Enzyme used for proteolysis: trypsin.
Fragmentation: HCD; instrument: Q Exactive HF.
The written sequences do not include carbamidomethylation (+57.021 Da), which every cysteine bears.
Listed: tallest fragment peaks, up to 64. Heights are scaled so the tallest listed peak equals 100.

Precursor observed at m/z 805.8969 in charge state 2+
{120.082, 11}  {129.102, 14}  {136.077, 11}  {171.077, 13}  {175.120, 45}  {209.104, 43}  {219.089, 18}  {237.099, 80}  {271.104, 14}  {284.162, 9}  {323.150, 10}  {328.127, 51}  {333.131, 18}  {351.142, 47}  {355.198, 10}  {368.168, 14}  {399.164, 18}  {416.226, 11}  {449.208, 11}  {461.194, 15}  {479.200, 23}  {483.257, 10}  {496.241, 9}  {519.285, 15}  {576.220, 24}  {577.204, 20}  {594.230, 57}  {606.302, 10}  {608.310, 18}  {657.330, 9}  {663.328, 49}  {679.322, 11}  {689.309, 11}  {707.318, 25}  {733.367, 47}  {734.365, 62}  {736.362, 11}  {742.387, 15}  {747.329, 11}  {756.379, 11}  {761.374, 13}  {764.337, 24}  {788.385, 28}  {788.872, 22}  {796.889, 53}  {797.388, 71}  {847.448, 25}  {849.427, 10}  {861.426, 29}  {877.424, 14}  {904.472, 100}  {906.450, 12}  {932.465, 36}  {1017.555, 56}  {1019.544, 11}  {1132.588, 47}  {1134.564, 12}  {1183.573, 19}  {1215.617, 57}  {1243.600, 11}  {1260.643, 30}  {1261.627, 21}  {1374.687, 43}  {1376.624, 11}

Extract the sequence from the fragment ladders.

Given a precursor m/z of 805.8969 and a charge of 2+, the neutral mass equals 1609.779 Da.

With water plus a proton (19.018) as the starting point, the y ladder from the C-terminus reads:
y1 175.120: +156.102 = R
y? 606.302: +431.182 = unidentified residues
y? 663.328: +57.026 = G
y? 734.365: +71.037 = A
y? 847.448: +113.083 = L/I
y? 904.472: +57.024 = G
y? 1017.555: +113.083 = L/I
y? 1132.588: +115.033 = D
y? 1260.643: +128.055 = Q
y? 1374.687: +114.044 = N
End of the y ladder to MH+: 236.10 = unidentified residues

The b ladder begins at 1.007 (a proton) and is read from the N-terminus:
b? 237.099: +236.092 = unidentified residues
b? 351.142: +114.043 = N
b? 479.200: +128.058 = Q
b? 594.230: +115.030 = D
b? 707.318: +113.088 = L/I
b? 764.337: +57.019 = G
b? 877.424: +113.087 = L/I

Partial sequence: (236.092 Da)NQDLGLAG(431.182 Da)R. L = Leu or Ile.

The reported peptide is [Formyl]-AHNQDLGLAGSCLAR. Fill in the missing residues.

The gap of 236.092 is [Formyl]-AH, calculated 236.091.
The gap of 431.182 is SC[Carbamidomethyl]LA, calculated 431.184.
Its calculated mass is 1609.763 Da, and the precursor gives 1609.779.

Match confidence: highly likely
Fragment annotation: y1 = 175.120, y5 = 606.302, y6 = 663.328, y7 = 734.365, y8 = 847.448, y9 = 904.472, y10 = 1017.555, y11 = 1132.588, y12 = 1260.643, y13 = 1374.687, y14++ = 756.379, b2 = 237.099, b3 = 351.142, b4 = 479.200, b5 = 594.230, b6 = 707.318, b7 = 764.337, b8 = 877.424, b2-H2O = 219.089, b3-H2O = 333.131, b4-H2O = 461.194, b5-H2O = 576.220, b5-NH3 = 577.204, b6-H2O = 689.309, a2 = 209.104, a3 = 323.150, a6 = 679.322, a8 = 849.427, parent-H2O++ = 796.889, parent-NH3++ = 797.388